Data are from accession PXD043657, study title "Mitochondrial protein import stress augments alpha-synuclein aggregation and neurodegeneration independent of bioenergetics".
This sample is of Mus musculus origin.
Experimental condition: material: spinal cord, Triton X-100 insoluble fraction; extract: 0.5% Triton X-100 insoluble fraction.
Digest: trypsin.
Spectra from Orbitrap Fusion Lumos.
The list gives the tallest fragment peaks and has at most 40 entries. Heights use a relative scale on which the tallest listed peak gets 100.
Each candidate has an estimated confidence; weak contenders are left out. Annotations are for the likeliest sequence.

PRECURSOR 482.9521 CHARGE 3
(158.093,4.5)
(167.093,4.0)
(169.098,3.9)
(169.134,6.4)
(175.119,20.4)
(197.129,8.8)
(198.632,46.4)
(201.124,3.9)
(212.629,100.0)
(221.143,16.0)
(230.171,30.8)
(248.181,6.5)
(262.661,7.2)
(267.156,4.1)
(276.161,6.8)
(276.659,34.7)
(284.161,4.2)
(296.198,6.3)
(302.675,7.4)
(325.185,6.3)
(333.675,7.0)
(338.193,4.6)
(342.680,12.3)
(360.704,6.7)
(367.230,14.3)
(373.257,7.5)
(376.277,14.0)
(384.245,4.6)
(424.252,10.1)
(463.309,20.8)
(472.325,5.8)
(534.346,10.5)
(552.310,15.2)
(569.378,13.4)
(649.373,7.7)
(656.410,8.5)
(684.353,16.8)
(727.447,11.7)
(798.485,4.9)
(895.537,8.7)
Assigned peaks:
* 212.63 = b1^2+
* 276.66 = b2^2+
* 230.17 = whole tag
* 175.12 = y1
* 552.31 = b2
* 569.38 = y5
* 727.45 = y7
* 424.25 = b1
* 197.13 = internal-PV
* 895.54 = y9
* 656.41 = y6
* 373.26 = y3
* 360.70 = b4^2+
* 169.13 = internal-PV-CO
* 325.19 = b3^2+
* 296.20 = internal-PVV
* 472.33 = y4
* 798.49 = y8
* 158.09 = y1-NH3
* 284.16 = internal-SPV
* 169.10 = internal-PA
Possible peptides: {"[TMT6plex]-H[Carbamidomethyl]QPAASPVVVR": "90%"}
Mass error: +2.7 ppm; Backbone bonds with an ion: 9 of 10; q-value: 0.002; From protein: Myelin-associated oligodendrocyte basic protein (Mobp, Q9D2P8); Organism: Mus musculus; Stretches of unproven order: none